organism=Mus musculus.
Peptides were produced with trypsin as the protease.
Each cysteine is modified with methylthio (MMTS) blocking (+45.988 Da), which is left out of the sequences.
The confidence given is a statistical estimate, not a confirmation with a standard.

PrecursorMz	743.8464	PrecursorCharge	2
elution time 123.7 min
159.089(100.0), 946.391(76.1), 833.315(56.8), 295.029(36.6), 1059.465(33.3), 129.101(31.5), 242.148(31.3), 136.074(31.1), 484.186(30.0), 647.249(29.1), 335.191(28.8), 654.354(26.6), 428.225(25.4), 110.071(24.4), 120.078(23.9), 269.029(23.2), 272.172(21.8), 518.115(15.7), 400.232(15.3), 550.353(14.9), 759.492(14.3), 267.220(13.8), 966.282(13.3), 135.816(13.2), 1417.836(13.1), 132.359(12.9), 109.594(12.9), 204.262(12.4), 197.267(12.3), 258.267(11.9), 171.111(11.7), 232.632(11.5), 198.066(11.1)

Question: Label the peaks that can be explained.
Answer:
ion	m/z
y3	335.191
y4	484.186
y5	647.249
y7	833.315
y8	946.391
y9	1059.465
b3	242.148
b4	428.225
y1-H2O	129.101
a4	400.232
internal LG	171.111
immonium Y	136.074
immonium W	159.089

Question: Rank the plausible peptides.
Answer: GALWILGEYCSTK
How sure: confident, 99%
Alternative assignments: none

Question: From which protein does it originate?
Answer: Coatomer subunit beta (Copb1, Q9JIF7), residues 457 to 469.